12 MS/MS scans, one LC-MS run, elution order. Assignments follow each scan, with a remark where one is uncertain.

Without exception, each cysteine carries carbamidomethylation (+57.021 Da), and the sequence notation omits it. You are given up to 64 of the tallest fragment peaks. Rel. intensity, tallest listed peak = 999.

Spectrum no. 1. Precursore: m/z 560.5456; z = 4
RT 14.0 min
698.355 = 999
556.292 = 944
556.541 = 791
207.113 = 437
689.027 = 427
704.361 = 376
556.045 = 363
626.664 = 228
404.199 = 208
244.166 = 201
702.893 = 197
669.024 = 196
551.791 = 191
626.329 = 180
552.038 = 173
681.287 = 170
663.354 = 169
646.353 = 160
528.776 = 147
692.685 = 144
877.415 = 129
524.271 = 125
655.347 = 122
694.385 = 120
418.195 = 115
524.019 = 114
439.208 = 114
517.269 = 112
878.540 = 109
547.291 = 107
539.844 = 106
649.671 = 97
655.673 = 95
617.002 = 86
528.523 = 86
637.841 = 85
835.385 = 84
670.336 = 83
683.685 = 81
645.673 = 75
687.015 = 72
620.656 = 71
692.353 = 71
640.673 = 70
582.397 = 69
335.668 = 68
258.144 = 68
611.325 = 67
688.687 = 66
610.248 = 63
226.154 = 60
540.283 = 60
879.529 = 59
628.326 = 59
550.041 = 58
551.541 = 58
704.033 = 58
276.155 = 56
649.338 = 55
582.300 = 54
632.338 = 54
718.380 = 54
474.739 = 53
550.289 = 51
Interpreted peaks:
ion	m/z
y2	276.155
y10++	646.353
y11++	702.893
y16+++	669.024
b7	835.385
b7++	418.195
b8++	474.739
b15+++	626.329
b16+++	655.347
b17+++	698.355
y2-H2O	258.144
y10-NH3++	637.841
y11-NH3++	694.385
a2	207.113
parent-H2O++++	556.045
parent-NH3++++	556.292
parent-NH3++++ 13C	556.541
b15+++ 13C	626.664
Match: SFSRGYHLIRHQRTHSEK [good]
PTMs: none
Monoisotopic mass: 2238.1519 Da
Bond coverage: 6 of 17
Neutral mass: 2238.153 Da

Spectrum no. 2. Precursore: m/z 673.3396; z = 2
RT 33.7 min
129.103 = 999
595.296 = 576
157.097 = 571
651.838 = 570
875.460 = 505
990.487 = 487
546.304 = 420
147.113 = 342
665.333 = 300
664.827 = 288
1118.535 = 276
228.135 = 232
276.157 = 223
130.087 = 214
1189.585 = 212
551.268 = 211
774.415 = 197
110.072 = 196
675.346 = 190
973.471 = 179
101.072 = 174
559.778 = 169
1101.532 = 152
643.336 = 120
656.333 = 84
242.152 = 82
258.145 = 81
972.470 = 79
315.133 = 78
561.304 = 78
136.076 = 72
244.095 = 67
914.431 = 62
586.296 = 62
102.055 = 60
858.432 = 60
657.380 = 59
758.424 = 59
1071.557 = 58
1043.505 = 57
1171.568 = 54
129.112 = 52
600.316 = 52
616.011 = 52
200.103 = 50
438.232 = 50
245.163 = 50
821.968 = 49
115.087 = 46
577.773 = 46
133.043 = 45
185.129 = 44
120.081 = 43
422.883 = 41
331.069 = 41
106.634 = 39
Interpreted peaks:
ion	m/z
y1	147.113
y2	276.157
y4	561.304
y5	675.346
y6	774.415
y7	875.460
y7++	438.232
y8	990.487
y9++	559.778
y10	1189.585
y10++	595.296
b1	157.097
b2	228.135
y1-NH3	130.087
y2-H2O	258.145
y7-NH3	858.432
y8-H2O	972.470
y8-NH3	973.471
y9-NH3	1101.532
y9-NH3++	551.268
y10-H2O	1171.568
y10-H2O++	586.296
a1	129.103
parent-NH3++	664.827
AQ internal	200.103
QD internal	244.095
AQD internal	315.133
imm Q	101.072
imm E	102.055
parent-NH3++ 13C	665.333
Match: (+43.01)-IAQDTVNREEK [firm]
PTMs: carbamylation on the N-terminus
Monoisotopic mass: 1344.6634 Da
Bond coverage: 9 of 10
Neutral mass: 1344.665 Da

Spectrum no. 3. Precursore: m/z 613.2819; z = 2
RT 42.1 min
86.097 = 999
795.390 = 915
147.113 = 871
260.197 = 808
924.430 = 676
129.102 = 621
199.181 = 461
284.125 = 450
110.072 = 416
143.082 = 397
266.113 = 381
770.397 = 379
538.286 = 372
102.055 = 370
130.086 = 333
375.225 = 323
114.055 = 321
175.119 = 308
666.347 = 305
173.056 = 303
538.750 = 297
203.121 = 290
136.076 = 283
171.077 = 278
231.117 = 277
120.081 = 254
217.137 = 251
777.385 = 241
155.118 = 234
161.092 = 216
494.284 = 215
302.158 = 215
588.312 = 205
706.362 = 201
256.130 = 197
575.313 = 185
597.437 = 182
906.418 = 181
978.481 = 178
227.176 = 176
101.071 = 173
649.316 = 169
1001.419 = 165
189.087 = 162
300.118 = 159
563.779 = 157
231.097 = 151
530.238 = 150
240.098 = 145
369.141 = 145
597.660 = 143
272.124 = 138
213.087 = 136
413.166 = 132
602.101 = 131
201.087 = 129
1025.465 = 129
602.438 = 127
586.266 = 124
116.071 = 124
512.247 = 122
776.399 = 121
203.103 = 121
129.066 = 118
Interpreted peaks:
ion	m/z
y1	147.113
y2	260.197
y3	375.225
y4	538.286
y5	666.347
y6	795.390
y7	924.430
b1	114.055
b2	201.087
y1-H2O	129.102
y1-NH3	130.086
y5-NH3	649.316
y6-H2O	777.385
y7-H2O	906.418
b3-H2O	284.125
b4-H2O	413.166
ST-CO internal	161.092
ST-H2O internal	171.077
ST internal	189.087
TE-CO internal	203.103
TE-H2O internal	213.087
TE internal	231.097
imm L/I	86.097
imm Q	101.071
imm E	102.055
imm Y	136.076
Match: (+42.01)-ASTEEQYDLK [firm]
PTMs: acetylation on the N-terminus
Monoisotopic mass: 1224.5510 Da
Bond coverage: 9 of 9
Neutral mass: 1224.549 Da

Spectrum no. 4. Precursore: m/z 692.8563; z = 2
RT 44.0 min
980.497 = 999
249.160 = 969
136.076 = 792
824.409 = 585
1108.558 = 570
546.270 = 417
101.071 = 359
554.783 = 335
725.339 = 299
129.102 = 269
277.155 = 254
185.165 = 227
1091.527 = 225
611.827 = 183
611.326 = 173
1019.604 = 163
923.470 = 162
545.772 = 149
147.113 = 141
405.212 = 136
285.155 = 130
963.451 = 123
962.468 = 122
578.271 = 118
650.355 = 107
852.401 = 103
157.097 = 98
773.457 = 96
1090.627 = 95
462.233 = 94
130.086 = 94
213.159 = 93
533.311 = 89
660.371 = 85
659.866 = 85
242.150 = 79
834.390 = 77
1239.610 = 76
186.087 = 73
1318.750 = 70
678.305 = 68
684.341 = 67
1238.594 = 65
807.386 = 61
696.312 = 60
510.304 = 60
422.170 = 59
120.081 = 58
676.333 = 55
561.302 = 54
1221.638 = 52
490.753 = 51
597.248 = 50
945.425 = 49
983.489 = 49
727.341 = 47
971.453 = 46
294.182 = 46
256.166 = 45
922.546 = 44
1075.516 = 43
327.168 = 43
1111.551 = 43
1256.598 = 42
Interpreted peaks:
ion	m/z
y1	147.113
y3	422.170
y4	578.271
y5	725.339
y6	824.409
y7	923.470
y8	980.497
y8++	490.753
y9	1108.558
y9++	554.783
y10	1221.638
y10++	611.326
b2	277.155
b3	405.212
b4	462.233
b5	561.302
b6	660.371
b10	1238.594
y1-H2O	129.102
y1-NH3	130.086
y6-NH3	807.386
y9-NH3	1091.527
y9-H2O++	545.772
y9-NH3++	546.270
a2	249.160
a5	533.311
parent-NH3++	684.341
GV internal	157.097
QG internal	186.087
LQ internal	242.150
GVV internal	256.166
QGV internal	285.155
imm Q	101.071
imm F	120.081
imm Y	136.076
y10++ 13C	611.827
Match: YLQGVVFRCDK [firm]
PTMs: only the fixed ones
Monoisotopic mass: 1383.6969 Da
Bond coverage: 9 of 10
Neutral mass: 1383.698 Da

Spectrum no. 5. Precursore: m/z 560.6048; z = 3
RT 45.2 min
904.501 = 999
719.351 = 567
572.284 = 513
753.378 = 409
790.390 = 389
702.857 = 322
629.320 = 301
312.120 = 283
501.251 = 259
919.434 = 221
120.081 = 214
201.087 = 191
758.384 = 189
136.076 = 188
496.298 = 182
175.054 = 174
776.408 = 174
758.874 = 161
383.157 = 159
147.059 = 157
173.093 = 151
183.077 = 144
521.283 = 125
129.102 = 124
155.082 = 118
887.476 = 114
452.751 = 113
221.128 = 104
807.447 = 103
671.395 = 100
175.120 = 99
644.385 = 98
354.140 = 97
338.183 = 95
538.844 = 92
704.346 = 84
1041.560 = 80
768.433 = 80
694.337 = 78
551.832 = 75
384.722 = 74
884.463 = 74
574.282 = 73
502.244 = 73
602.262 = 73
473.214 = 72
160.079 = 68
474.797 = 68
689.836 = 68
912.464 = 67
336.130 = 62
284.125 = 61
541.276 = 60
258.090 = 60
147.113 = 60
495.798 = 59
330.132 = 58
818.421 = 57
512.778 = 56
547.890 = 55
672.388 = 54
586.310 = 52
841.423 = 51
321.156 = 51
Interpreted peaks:
ion	m/z
y1	147.113
y5	644.385
y6	807.447
y7	904.501
y7++	452.751
y8	1041.560
y8++	521.283
y10++	629.320
y11++	702.857
y12++	753.378
b1	175.054
y1-H2O	129.102
y7-NH3	887.476
y11-NH3++	694.337
b2-H2O	258.090
a1	147.059
SEH-H2O internal	336.130
SEH internal	354.140
imm F	120.081
imm Y	136.076
Match: (+43.01)-MTFSEHPYNNLRK [firm]
PTMs: carbamylation on the N-terminus
Monoisotopic mass: 1678.7886 Da
Bond coverage: 8 of 12
Neutral mass: 1678.793 Da

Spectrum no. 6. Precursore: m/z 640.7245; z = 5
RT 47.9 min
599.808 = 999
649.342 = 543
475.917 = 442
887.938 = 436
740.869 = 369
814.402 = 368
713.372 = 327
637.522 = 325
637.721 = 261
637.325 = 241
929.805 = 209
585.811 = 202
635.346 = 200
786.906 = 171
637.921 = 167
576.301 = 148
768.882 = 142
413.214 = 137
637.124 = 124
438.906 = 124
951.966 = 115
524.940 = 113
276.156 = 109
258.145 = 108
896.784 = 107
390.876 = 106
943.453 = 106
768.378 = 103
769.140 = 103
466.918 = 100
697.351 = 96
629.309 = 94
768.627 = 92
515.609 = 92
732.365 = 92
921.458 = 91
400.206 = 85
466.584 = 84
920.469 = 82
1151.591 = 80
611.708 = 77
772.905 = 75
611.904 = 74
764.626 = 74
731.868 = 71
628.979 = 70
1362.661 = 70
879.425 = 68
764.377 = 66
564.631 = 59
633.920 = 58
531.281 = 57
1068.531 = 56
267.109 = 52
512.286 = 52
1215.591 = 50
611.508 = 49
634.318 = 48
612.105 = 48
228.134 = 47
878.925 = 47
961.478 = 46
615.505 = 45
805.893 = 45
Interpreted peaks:
ion	m/z
y2	276.156
y3	413.214
y4	512.286
y9	1151.591
y9++	576.301
y11++	697.351
y12++	740.869
y13++	814.402
y14++	887.938
y15++	951.966
b2	228.134
b9++	531.281
b10++	599.808
b10+++	400.206
b11++	649.342
b12++	713.372
b12+++	475.917
b13++	786.906
b13+++	524.940
b22+++	896.784
b23+++	929.805
y2-H2O	258.145
y12-H2O++	731.868
y13-NH3++	805.893
y14-H2O++	878.925
y14-NH3++	879.425
y15-NH3++	943.453
parent-H2O^5	637.124
parent-NH3^5	637.325
HE internal	267.109
parent-NH3^5 13C	637.522
parent-NH3^5 13C2	637.721
parent-NH3^5 13C3	637.921
y12-H2O++ 13C	732.365
Match: INTRGAREYHVQFFSNQPERAWVHEK [good]
PTMs: none
Monoisotopic mass: 3198.5860 Da
Bond coverage: 12 of 25
Neutral mass: 3198.586 Da

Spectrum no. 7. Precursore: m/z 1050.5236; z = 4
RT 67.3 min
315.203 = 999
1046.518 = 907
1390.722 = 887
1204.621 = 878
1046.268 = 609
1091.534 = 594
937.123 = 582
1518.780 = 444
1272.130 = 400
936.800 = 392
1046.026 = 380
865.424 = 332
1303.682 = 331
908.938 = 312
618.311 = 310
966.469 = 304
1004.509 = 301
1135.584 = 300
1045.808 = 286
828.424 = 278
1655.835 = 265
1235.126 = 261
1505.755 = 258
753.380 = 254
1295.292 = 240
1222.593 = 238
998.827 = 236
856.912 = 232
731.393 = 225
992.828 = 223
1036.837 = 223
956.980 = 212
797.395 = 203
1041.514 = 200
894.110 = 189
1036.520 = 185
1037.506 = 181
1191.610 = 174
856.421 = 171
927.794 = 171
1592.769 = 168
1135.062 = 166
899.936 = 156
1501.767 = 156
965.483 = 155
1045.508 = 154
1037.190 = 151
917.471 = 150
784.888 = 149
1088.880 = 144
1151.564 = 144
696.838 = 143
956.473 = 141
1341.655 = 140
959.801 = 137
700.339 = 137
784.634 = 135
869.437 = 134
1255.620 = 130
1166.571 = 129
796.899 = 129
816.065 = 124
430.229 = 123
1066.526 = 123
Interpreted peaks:
ion	m/z
y3	315.203
y4	430.229
y6	618.311
y7	731.393
y8	917.471
y9	1004.509
y10	1091.534
y11	1204.621
y12	1303.682
y13	1390.722
y14	1518.780
y15	1655.835
y15++	828.424
y21++	1135.062
y22++	1191.610
y23++	1235.126
y24+++	869.437
b6	700.339
b13++	696.838
b14	1505.755
b14++	753.380
b15	1592.769
b15++	796.899
b16++	865.424
b17++	908.938
b18++	965.483
b23++	1222.593
b24++	1272.130
b25+++	894.110
b26+++	936.800
b28+++	998.827
b29+++	1036.520
b36+++	1295.292
y14-NH3	1501.767
b16-H2O++	856.421
b16-NH3++	856.912
b17-H2O++	899.936
b18-H2O++	956.473
b18-NH3++	956.980
parent-NH3++++	1046.026
b15++ 13C	797.395
parent-NH3++++ 13C	1046.268
parent-NH3++++ 13C2	1046.518
Match: SSLFHQGGRSSTFLSHSISNQANVHQSVISSWLSTDPAK at M+1 [good]
PTMs: none
Monoisotopic mass: 4197.0628 Da
Bond coverage: 20 of 38
Neutral mass: 4198.065 Da (M+1 peak)

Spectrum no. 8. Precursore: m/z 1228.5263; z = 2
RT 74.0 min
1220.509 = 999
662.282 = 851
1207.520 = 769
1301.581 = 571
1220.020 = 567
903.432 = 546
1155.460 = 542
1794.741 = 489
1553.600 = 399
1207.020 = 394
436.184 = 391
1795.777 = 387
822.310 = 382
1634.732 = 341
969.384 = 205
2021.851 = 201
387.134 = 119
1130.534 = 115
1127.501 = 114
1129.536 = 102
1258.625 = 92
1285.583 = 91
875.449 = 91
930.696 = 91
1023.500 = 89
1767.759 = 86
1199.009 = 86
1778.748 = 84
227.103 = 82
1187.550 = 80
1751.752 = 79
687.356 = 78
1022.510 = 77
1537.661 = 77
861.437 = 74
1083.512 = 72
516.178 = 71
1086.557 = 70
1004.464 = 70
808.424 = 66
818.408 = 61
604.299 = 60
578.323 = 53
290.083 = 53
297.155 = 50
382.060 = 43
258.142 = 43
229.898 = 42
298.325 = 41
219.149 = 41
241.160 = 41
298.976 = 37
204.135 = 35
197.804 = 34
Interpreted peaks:
ion	m/z
y3	436.184
y5	662.282
y6	822.310
y7	969.384
y8	1155.460
y12	1553.600
b5	687.356
b7	903.432
b9	1129.536
b11	1301.581
b13	1634.732
b14	1794.741
y2-H2O	258.142
parent-NH3++	1220.020
EP internal	227.103
EC internal	290.083
CPE internal	387.134
PECE internal	516.178
b9 13C	1130.534
Match: (+43.01)-CLRLTSEPEGDWFCPECEK [good]
PTMs: carbamylation on the N-terminus
Monoisotopic mass: 2455.0243 Da
Bond coverage: 8 of 18
Neutral mass: 2455.038 Da

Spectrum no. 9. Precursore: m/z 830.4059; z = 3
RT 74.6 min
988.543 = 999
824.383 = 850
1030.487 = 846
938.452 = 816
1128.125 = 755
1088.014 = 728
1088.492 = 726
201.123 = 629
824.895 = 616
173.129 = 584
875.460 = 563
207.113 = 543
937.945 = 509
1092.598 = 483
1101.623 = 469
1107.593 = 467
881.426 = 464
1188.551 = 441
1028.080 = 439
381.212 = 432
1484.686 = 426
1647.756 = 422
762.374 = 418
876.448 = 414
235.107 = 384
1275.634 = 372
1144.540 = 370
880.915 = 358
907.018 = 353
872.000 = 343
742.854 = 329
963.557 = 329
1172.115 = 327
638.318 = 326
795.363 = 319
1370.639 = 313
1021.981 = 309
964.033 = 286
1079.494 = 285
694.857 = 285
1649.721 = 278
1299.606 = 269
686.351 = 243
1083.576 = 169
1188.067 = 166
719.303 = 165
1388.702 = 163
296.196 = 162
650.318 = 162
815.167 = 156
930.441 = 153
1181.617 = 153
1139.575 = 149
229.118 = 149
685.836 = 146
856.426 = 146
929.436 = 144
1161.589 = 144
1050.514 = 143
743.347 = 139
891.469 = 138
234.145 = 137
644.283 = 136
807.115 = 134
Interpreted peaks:
ion	m/z
y2	234.145
y3	381.212
y9	1139.575
y10	1299.606
y10++	650.318
y11	1370.639
y11++	685.836
y12	1484.686
y12++	742.854
y13	1647.756
y13++	824.383
y14++	880.915
y15++	937.945
y17++	1030.487
y18++	1088.014
y19++	1144.540
y20++	1188.067
b2	201.123
y15-NH3++	929.436
y17-NH3++	1021.981
y18-NH3++	1079.494
b3-H2O	296.196
a2	173.129
y15++ 13C	938.452
Match: LSLDGQNIYNACCTLRIDFSK at M+1 [good]
PTMs: only the fixed ones
Monoisotopic mass: 2487.1886 Da
Bond coverage: 13 of 20
Neutral mass: 2488.196 Da (M+1 peak)
Further peaks fit a co-eluting peptide: AYAEELASRGLNIILISRNEEK (3+), giving b2 235.107, y6 762.374, y7 875.460, y8 988.543, y9 1101.623, b11 1161.589, b12 1275.634

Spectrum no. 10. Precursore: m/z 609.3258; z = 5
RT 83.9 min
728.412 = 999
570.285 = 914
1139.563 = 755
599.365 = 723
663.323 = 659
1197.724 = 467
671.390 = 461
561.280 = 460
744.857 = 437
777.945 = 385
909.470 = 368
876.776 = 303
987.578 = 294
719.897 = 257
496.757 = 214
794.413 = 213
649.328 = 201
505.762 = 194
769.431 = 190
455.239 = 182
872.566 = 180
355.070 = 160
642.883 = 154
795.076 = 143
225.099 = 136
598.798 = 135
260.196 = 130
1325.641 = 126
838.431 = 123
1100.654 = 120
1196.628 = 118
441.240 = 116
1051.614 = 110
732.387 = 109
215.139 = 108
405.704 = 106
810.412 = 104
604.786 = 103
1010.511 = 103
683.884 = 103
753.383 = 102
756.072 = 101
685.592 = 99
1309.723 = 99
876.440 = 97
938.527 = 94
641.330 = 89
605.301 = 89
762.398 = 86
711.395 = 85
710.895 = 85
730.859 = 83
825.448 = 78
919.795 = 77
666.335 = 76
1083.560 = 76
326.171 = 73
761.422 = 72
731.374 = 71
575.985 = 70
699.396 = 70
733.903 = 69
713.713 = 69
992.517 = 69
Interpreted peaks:
ion	m/z
y2	260.196
y7	872.566
y8	987.578
y9	1100.654
y10	1197.724
y10++	599.365
y11++	642.883
y12++	671.390
y13++	728.412
y14++	777.945
b2	225.099
b6	753.383
b7	810.412
b7++	405.704
b8	909.470
b8++	455.239
b9	1010.511
b9++	505.762
b10	1139.563
b10++	570.285
b11	1325.641
b11++	663.323
b12++	744.857
y13-NH3++	719.897
y14-NH3++	769.431
b9-H2O	992.517
b9-H2O++	496.757
b10-H2O++	561.280
TL internal	215.139
PID internal	326.171
Match: SHLRQMGVTEWYVNGSPIDTLREILK [firm]
PTMs: none
Monoisotopic mass: 3041.5757 Da
Bond coverage: 16 of 25
Neutral mass: 3041.593 Da

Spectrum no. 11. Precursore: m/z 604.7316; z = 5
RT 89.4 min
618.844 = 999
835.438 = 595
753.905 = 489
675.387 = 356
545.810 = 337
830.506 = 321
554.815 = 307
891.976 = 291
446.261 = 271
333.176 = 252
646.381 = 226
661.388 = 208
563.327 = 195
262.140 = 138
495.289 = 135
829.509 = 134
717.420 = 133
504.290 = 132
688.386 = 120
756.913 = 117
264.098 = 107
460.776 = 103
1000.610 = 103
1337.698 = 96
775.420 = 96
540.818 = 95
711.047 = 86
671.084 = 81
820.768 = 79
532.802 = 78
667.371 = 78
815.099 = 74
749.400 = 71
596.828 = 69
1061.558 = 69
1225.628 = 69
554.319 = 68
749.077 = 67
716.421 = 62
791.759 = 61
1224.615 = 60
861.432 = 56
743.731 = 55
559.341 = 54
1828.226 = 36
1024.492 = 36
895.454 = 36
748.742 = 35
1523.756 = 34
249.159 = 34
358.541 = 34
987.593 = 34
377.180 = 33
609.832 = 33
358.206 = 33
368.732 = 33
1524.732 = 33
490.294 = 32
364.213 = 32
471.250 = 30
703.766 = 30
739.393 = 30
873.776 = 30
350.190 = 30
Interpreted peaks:
ion	m/z
y2	262.140
y3	333.176
y4	446.261
y5	559.341
y6	646.381
y7	775.420
y12++	688.386
y13++	753.905
y14++	835.438
y15++	891.976
b7++	368.732
b9++	460.776
b10++	504.290
b11++	554.815
b12++	618.844
b13++	675.387
b14++	756.913
b18+++	667.371
b19+++	711.047
b20+++	748.742
b21+++	791.759
b22+++	820.768
b10-H2O++	495.289
b11-H2O++	545.810
b20+++ 13C	749.077
Match: VPRRAVGPSSTQLYMVRTMLESLIADK at M+1 [good]
PTMs: none
Monoisotopic mass: 3017.6154 Da
Bond coverage: 16 of 26
Neutral mass: 3018.622 Da (M+1 peak)

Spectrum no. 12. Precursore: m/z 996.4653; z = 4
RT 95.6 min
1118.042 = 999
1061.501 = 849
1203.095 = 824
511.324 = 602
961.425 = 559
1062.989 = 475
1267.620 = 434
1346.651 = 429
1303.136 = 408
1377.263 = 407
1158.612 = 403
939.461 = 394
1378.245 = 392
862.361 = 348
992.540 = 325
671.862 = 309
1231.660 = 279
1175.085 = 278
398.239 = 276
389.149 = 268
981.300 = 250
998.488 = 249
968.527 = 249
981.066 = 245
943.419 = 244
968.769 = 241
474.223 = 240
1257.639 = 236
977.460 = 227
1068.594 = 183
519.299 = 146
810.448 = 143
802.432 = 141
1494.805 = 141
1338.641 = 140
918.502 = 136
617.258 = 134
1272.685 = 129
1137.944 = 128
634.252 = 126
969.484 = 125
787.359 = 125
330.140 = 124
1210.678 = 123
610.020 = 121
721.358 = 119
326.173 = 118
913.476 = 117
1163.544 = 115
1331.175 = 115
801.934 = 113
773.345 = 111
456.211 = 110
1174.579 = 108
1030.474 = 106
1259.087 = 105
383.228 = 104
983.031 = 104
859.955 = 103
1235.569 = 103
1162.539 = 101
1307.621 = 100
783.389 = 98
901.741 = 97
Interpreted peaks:
ion	m/z
y5	519.299
y13++	671.862
y15++	801.934
y17++	939.461
y19++	1061.501
y20++	1118.042
y21++	1174.579
y21+++	783.389
y22++	1203.095
y23++	1267.620
y24++	1303.136
y25++	1346.651
b5	474.223
b6	634.252
b8	862.361
b9	961.425
y23-NH3++	1259.087
b5-H2O	456.211
b9-H2O	943.419
DLC internal	389.149
y15++ 13C	802.432
y21++ 13C	1175.085
Match: ASSDLCDLVSN(+0.98)QSAEGLLEDCDLFGPARDDVLAMAVK [tentative] / ASSDLCDLVSNQ(+0.98)SAEGLLEDCDLFGPARDDVLAMAVK [speculative] / ASSDLCDLVSNQSAEGLLEDCDLFGPARDDVLAMAVK at M+1 [speculative]
Neutral mass: 3981.832 Da

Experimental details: The biological material was derived from Homo sapiens. Sample conditions: strain: U2OS; treatment: hydroxyurea; time: 24 h; extract: His10-SUMO-2 conjugate purification (denaturing). The digest was prepared with trypsin. Precursors were fragmented using HCD.